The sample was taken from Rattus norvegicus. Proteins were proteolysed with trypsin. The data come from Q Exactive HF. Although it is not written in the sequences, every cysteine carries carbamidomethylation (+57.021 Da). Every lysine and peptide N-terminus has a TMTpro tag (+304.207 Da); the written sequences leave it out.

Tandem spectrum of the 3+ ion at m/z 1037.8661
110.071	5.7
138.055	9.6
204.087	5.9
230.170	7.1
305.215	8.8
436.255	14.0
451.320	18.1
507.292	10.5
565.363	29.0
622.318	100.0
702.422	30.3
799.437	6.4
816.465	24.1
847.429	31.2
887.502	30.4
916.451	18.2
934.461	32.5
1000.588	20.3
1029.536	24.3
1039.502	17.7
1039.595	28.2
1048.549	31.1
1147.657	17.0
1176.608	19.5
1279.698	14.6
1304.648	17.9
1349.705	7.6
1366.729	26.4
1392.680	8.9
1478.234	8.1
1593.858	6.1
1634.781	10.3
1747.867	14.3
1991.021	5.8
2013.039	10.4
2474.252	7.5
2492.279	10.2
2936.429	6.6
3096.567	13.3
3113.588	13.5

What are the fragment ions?
110.071,H immonium
305.215,whole tag
436.255,b1
451.320,y1
507.292,b2
565.363,y2
622.318,b3
702.422,y3
799.437,y4-NH3
816.465,y4
847.429,b5
887.502,y5
916.451,b6-H2O
934.461,b6
1000.588,y6
1029.536,b7-H2O
1147.657,y7
1304.648,b9

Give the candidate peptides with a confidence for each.
MADPQSIQESQNLSMFLANHNK
ID confidence: 0.99

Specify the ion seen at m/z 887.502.
It is y5 at m/z 887.502: the last 5 residues (ANHNK), charge 1+.